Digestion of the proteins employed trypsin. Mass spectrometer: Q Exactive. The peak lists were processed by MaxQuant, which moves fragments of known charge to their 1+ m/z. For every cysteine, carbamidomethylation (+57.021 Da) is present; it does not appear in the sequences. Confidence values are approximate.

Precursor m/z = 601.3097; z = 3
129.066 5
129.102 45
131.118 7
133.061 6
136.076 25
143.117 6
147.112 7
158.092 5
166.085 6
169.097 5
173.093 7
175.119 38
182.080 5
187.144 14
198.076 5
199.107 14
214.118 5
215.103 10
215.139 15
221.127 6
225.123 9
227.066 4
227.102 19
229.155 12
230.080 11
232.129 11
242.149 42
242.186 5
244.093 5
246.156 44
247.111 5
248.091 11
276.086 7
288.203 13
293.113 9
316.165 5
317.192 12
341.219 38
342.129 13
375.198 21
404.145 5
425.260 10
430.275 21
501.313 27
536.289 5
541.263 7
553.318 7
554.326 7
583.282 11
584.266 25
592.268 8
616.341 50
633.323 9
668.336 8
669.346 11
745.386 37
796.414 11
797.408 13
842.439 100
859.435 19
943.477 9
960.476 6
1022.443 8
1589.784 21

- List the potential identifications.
  LKVM[Oxidation]ANADTPEDAIAAR, 98%

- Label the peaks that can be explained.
  158.092 = y(1)-NH3; 175.119 = y(1); 242.186 = b(2); 246.156 = y(2); 317.192 = y(3); 342.129 = internal-PED; 430.275 = y(4); 501.313 = y(5); 616.341 = y(6); 745.386 = y(7); 842.439 = y(8); 859.435 = b(8); 943.477 = y(9); 960.476 = b(9)

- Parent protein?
  Pyruvate, phosphate dikinase 1, chloroplastic (PPDK, O23404), residues 624 to 640; number of other genes with the same peptide: 3.